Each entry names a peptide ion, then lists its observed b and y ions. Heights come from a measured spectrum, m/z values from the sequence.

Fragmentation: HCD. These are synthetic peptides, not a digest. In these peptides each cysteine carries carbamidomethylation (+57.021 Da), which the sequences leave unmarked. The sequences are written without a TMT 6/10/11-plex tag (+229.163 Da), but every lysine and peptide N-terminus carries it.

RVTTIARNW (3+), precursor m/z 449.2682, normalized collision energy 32
ion at 960.53, 13 [y8]
ion at 871.56, 4 [b6]
ion at 861.46, 17 [y7]
ion at 760.41, 36 [y6]
ion at 659.36, 64 [y5]
ion at 546.28, 100 [y4]
ion at 514.33, 17 [b7 2+]
ion at 475.24, 12 [y3]
ion at 436.28, 29 [b6 2+]
ion at 400.76, 22 [b5 2+]
ion at 386.27, 6 [b1]
ion at 344.22, 13 [b4 2+]
ion at 319.14, 6 [y2]
ion at 293.70, 5 [b3 2+]
ion at 205.10, 14 [y1]
ion at 193.64, 25 [b1 2+]

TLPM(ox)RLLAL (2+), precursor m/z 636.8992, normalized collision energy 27
ion at 942.58, 6 [y8]
ion at 829.50, 32 [y7]
ion at 688.39, 4 [b4]
ion at 585.41, 3 [y5]
ion at 571.35, 100 [b8 2+]
ion at 535.83, 63 [b7 2+]
ion at 479.29, 17 [b6 2+]
ion at 444.30, 66 [b2]
ion at 422.75, 25 [b5 2+]
ion at 415.25, 8 [y7 2+]
ion at 331.22, 38 [b1]
ion at 203.14, 13 [y2]
ion at 132.10, 3 [y1]

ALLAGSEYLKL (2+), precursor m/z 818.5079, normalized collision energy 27
ion at 1335.81, 12 [y10]
ion at 1222.72, 19 [y9]
ion at 1109.64, 33 [y8]
ion at 1038.60, 31 [y7]
ion at 1034.57, 7 [b8]
ion at 981.58, 9 [y6]
ion at 894.55, 7 [y5]
ion at 871.51, 15 [b7]
ion at 765.51, 19 [y4]
ion at 752.96, 100 [b10 2+]
ion at 742.47, 9 [b6]
ion at 655.43, 14 [b5]
ion at 602.44, 10 [y3]
ion at 598.41, 42 [b4]
ion at 527.38, 50 [b3]
ion at 489.36, 20 [y2]
ion at 414.29, 35 [b2]
ion at 301.21, 25 [b1]

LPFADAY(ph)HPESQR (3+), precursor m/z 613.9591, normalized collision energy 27
ion at 1224.57, 2 [b8]
ion at 1087.51, 16 [b7]
ion at 996.39, 3 [y7]
ion at 844.48, 12 [b6]
ion at 833.38, 4 [b12 2+]
ion at 773.44, 29 [b5]
ion at 769.35, 2 [b11 2+]
ion at 753.36, 12 [y6]
ion at 749.31, 27 [y12 2+]
ion at 725.83, 11 [b10 2+]
ion at 658.41, 8 [b4]
ion at 627.25, 5 [y10 2+]
ion at 616.30, 100 [y5]
ion at 612.79, 70 [b8 2+]
ion at 591.73, 10 [y9 2+]
ion at 534.22, 52 [y8 2+]
ion at 519.25, 3 [y4]
ion at 498.70, 10 [y7 2+]
ion at 390.21, 9 [y3]
ion at 377.19, 34 [y6 2+]
ion at 343.25, 23 [b1]
ion at 308.66, 9 [y5 2+]
ion at 303.18, 2 [y2]
ion at 175.12, 9 [y1]

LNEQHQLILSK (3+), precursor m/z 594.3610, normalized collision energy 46
ion at 979.52, 1 [b6]
ion at 930.62, 1 [y6]
ion at 851.46, 11 [b5]
ion at 802.56, 8 [y5]
ion at 714.40, 100 [b4]
ion at 689.48, 19 [y4]
ion at 586.34, 77 [b3]
ion at 576.39, 42 [y3]
ion at 490.26, 16 [b6 2+]
ion at 463.31, 52 [y2]
ion at 457.30, 44 [b2]
ion at 426.23, 20 [b5 2+]
ion at 376.28, 27 [y1]
ion at 343.25, 26 [b1]

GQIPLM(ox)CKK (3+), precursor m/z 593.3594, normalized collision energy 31
ion at 1250.74, 9 [y6]
ion at 1040.60, 4 [y4]
ion at 893.56, 11 [y3]
ion at 885.51, 4 [b6]
ion at 746.44, 8 [y8 2+]
ion at 738.47, 21 [b5]
ion at 701.90, 11 [b8 2+]
ion at 682.41, 14 [y7 2+]
ion at 625.87, 94 [y6 2+]
ion at 625.39, 7 [b4]
ion at 528.33, 100 [b3]
ion at 520.80, 11 [y4 2+]
ion at 447.29, 24 [y3 2+]
ion at 415.25, 61 [b2]
ion at 376.28, 29 [y1]
ion at 367.27, 13 [y2 2+]
ion at 287.19, 12 [b1]

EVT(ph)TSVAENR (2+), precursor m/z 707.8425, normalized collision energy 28
ion at 1240.57, 8 [b9]
ion at 1126.52, 19 [b8]
ion at 1056.47, 8 [y9]
ion at 997.48, 8 [b7]
ion at 926.44, 9 [b6]
ion at 776.39, 88 [y7]
ion at 639.30, 10 [b3]
ion at 588.31, 17 [y5]
ion at 489.24, 29 [y4]
ion at 458.28, 35 [b2]
ion at 418.20, 8 [y3]
ion at 359.21, 39 [b1]
ion at 289.16, 100 [y2]
ion at 175.12, 30 [y1]

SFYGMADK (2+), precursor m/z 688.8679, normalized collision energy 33
ion at 1060.53, 23 [y7]
ion at 1001.46, 71 [b7]
ion at 913.47, 34 [y6]
ion at 886.43, 14 [b6]
ion at 815.40, 20 [b5]
ion at 750.40, 38 [y5]
ion at 693.38, 13 [y4]
ion at 684.36, 19 [b4]
ion at 627.33, 30 [b3]
ion at 562.34, 21 [y3]
ion at 491.30, 16 [y2]
ion at 464.27, 34 [b2]
ion at 376.28, 100 [y1]
ion at 317.20, 31 [b1]